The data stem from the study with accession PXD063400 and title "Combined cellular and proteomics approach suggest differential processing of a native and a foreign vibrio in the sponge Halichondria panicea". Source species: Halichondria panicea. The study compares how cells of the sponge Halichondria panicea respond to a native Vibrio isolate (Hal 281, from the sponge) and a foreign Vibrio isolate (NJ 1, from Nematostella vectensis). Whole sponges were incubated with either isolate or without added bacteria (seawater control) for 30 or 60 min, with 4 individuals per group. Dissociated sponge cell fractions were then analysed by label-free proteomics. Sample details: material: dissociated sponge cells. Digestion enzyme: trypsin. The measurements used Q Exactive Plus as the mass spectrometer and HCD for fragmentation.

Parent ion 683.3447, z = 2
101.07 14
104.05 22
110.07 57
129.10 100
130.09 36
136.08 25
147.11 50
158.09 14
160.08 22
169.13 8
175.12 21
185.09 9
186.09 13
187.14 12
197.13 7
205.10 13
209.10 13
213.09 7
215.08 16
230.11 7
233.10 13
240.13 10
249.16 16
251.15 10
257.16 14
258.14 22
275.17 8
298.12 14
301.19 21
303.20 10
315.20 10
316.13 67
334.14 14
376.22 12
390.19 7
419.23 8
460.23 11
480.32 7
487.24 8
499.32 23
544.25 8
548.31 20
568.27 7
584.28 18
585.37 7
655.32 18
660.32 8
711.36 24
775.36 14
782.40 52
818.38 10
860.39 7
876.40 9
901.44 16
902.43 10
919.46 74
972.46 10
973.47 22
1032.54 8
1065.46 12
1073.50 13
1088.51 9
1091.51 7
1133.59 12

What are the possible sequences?
1. MTTIHAYTATQK (confidence 0.99)

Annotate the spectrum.
101.07: immonium Q, 104.05: immonium M, 110.07: immonium H, 129.10: y1-H2O, 130.09: y1-NH3, 136.08: immonium Y, 147.11: y1, 205.10: a2, 209.10: int. HA, 215.08: b2-H2O, 230.11: int. TQ, 233.10: b2, 251.15: int. IH, 257.16: y2-H2O, 258.14: y2-NH3, 275.17: y2, 316.13: b3-H2O, 334.14: b3, 376.22: y3, 460.23: y8 2+, 548.31: y5, 584.28: b5, 655.32: b6, 711.36: y6, 782.40: y7, 818.38: b7, 902.43: y8-NH3, 919.46: y8, 972.46: b9-H2O, 1032.54: y9, 1073.50: b10-H2O, 1091.51: b10, 1133.59: y10

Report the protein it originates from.
Glyceraldehyde-3-phosphate dehydrogenase (A0A6C0SMU3), residues 237 to 248.

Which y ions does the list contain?
y1, y2, y3, y5, y6, y7, y8, y9 and y10.

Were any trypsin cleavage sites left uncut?
None present.